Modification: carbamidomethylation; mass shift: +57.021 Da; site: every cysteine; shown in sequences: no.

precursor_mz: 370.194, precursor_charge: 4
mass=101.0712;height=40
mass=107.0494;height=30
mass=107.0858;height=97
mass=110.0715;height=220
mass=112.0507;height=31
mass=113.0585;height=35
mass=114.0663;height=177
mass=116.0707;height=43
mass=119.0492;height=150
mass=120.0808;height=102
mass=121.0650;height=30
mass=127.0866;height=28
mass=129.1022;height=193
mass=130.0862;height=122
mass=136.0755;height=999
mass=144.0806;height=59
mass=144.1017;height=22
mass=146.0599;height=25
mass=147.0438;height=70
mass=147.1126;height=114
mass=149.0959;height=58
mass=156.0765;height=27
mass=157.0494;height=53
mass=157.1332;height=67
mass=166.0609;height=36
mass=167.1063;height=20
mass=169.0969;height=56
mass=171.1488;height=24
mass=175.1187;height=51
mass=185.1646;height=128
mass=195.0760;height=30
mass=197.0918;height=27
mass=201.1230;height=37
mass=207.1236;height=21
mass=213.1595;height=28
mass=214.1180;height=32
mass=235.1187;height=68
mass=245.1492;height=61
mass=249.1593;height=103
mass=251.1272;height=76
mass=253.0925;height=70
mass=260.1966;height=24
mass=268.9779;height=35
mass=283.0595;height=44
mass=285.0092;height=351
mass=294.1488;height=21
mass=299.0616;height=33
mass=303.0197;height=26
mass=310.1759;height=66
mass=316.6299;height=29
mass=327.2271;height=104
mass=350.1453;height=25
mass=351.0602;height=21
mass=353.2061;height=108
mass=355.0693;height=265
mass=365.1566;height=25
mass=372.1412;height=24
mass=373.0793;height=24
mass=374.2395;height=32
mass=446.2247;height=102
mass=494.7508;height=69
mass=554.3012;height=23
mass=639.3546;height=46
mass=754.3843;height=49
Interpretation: YLVNPHDHQNLK
P(correct): 0.95
Competing matches: none
Modified residues: none
Explained intensity: 41%
Bond coverage: 7 of 11
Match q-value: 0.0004
Measured neutral mass: 1476.747 Da
Termini: one end was not made by the enzyme
Stretches of unproven order: Y1-N4, H8-Q9
Peak identities:
mass=101.0712;height=40 = imm Q
mass=107.0494;height=30 = n/a
mass=107.0858;height=97 = n/a
mass=110.0715;height=220 = imm H
mass=112.0507;height=31 = n/a
mass=113.0585;height=35 = n/a
mass=114.0663;height=177 = n/a
mass=116.0707;height=43 = n/a
mass=119.0492;height=150 = n/a
mass=120.0808;height=102 = n/a
mass=121.0650;height=30 = n/a
mass=127.0866;height=28 = n/a
mass=129.1022;height=193 = y1-H2O
mass=130.0862;height=122 = y1-NH3
mass=136.0755;height=999 = imm Y
mass=144.0806;height=59 = n/a
mass=144.1017;height=22 = n/a
mass=146.0599;height=25 = n/a
mass=147.0438;height=70 = n/a
mass=147.1126;height=114 = y1
mass=149.0959;height=58 = n/a
mass=156.0765;height=27 = n/a
mass=157.0494;height=53 = n/a
mass=157.1332;height=67 = n/a
mass=166.0609;height=36 = n/a
mass=167.1063;height=20 = n/a
mass=169.0969;height=56 = n/a
mass=171.1488;height=24 = n/a
mass=175.1187;height=51 = n/a
mass=185.1646;height=128 = n/a
mass=195.0760;height=30 = n/a
mass=197.0918;height=27 = n/a
mass=201.1230;height=37 = n/a
mass=207.1236;height=21 = n/a
mass=213.1595;height=28 = n/a
mass=214.1180;height=32 = n/a
mass=235.1187;height=68 = n/a
mass=245.1492;height=61 = n/a
mass=249.1593;height=103 = a2
mass=251.1272;height=76 = n/a
mass=253.0925;height=70 = n/a
mass=260.1966;height=24 = y2
mass=268.9779;height=35 = n/a
mass=283.0595;height=44 = n/a
mass=285.0092;height=351 = n/a
mass=294.1488;height=21 = n/a
mass=299.0616;height=33 = n/a
mass=303.0197;height=26 = n/a
mass=310.1759;height=66 = n/a
mass=316.6299;height=29 = n/a
mass=327.2271;height=104 = n/a
mass=350.1453;height=25 = internal PHD
mass=351.0602;height=21 = n/a
mass=353.2061;height=108 = n/a
mass=355.0693;height=265 = n/a
mass=365.1566;height=25 = n/a
mass=372.1412;height=24 = n/a
mass=373.0793;height=24 = n/a
mass=374.2395;height=32 = y3
mass=446.2247;height=102 = y7^2
mass=494.7508;height=69 = y8^2
mass=554.3012;height=23 = n/a
mass=639.3546;height=46 = y5
mass=754.3843;height=49 = y6

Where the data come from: Cleaved with trypsin.